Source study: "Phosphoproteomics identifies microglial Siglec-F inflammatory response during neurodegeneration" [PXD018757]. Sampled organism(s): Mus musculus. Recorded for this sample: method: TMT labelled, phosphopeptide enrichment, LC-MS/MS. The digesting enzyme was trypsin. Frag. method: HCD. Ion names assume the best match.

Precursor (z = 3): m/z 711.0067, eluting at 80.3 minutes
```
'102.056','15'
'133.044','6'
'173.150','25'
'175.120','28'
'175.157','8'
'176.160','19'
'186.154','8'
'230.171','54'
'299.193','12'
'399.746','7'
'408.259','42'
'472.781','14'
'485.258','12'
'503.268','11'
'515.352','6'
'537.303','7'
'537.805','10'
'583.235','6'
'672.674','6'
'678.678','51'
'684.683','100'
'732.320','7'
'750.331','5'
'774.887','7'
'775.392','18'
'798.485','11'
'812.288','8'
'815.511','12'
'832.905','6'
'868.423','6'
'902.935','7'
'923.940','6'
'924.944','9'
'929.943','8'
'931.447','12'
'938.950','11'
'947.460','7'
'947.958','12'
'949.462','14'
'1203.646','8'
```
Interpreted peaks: [(175.120, "y1 +R"), (815.511, "y4 +PWK[TMT6plex]"), (408.259, "y4^2"), (472.781, "y5^2 +E"), (537.303, "y6^2 +E"), (774.887, "y10^2"), (583.235, "b3 +[TMT6plex]-S[Phospho]AD"), (515.352, "y2-NH3"), (798.485, "y4-NH3"), (399.746, "y4-NH3^2"), (485.258, "b3-H3PO4"), (732.320, "b5-H3PO4"), (812.288, "b5-H2O"), (102.056, "immonium E"), (133.044, "immonium C(cam)"), (230.171, "tag ion")]
Candidate peptides:
1. [TMT6plex]-S[Phospho]ADC[Carbamidomethyl]SVEEEPWK[TMT6plex]R: confident, 99%
Modifications: a TMT 6/10/11-plex tag on the N-terminus, phosphorylation on S1, carbamidomethylation on C4 and a TMT 6/10/11-plex tag on K12
Calculated monoisotopic mass: 2129.9859 Da
Mass error: +5.8 ppm
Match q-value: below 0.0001
From protein: Excitatory amino acid transporter 2 (Slc1a2, P43006)
Protein positions: 558-570
Protein's organism: Mus musculus
Observed mass: 2129.998 Da